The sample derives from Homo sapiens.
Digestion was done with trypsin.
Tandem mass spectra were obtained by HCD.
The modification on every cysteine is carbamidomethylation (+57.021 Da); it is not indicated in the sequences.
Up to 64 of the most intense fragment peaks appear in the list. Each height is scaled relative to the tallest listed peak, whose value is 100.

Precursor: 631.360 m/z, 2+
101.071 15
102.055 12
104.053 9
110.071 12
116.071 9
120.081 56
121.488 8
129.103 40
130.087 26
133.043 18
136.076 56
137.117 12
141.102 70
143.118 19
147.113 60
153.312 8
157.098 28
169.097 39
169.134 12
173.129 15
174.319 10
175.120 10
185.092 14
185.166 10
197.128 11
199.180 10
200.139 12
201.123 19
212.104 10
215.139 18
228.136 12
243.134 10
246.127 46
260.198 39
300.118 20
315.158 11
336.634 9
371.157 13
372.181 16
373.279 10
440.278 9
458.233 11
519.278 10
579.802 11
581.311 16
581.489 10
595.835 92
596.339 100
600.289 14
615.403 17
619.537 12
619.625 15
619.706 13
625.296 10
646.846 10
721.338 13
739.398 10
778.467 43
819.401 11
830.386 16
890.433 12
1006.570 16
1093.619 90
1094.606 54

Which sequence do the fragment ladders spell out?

Precursor m/z 631.360 at 2+ works out to 1260.705 Da neutral mass.

y ions, from the C-terminus, starting at water plus a proton (19.018):
y1 147.113: +128.095 = K
y2 260.198: +113.085 = L/I
y3 373.279: +113.081 = L/I
y5 615.403: +242.124 = a gap that fits E + L/I, or K + N (order open)
y6 778.467: +163.064 = Y
y8 1006.570: +228.103 = a gap that fits D + L/I, or E + V, or M + P, or N + N (order open)
y9 1093.619: +87.049 = S
The last y ion falls 168.09 short of MH+, which corresponds to a gap that fits A + P (order open)

b series, read from the N-terminus, beginning at a proton (1.007):
b2 169.097: +168.090 = a gap that fits A + P (order open)
b4 371.157: +202.060 = a gap that fits A + M, or D + S (order open)

Given the precursor mass, the b ion at 371.157 and the y ion at 1006.570 break bonds that are 115.01 apart: D
Given the precursor mass, the b ion at 371.157 and the y ion at 778.467 break bonds that are 113.10 apart: L/I

So far the sequence reads [gap 168.090]SDLY[gap 242.124]LLK, with masses in place of the unread parts. Mass does not tell L from I, so L stands for either.

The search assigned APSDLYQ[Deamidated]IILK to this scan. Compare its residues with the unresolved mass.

Gap 168.090 -> AP (168.090)
Gap 242.124 -> Q[Deamidated]I (242.127)
Whole peptide: calculated 1260.697 Da, measured 1260.705.

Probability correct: 99%
Matched peaks: 129.10 y1-H2O, 130.09 y1-NH3, 136.08 imm. Y, 141.10 a2, 147.11 y1, 157.10 internal-PS-CO, 169.10 b2, 185.09 internal-PS, 215.14 internal-Q[Deamidated]I-CO, 228.14 a3, 243.13 internal-Q[Deamidated]I, 260.20 y2, 300.12 internal-PSD, 371.16 b4, 373.28 y3, 519.28 internal-LYQ[Deamidated]I, 595.84 y10^2+, 596.34 y10^2+ M+1, 615.40 y5, 778.47 y6, 1006.57 y8, 1093.62 y9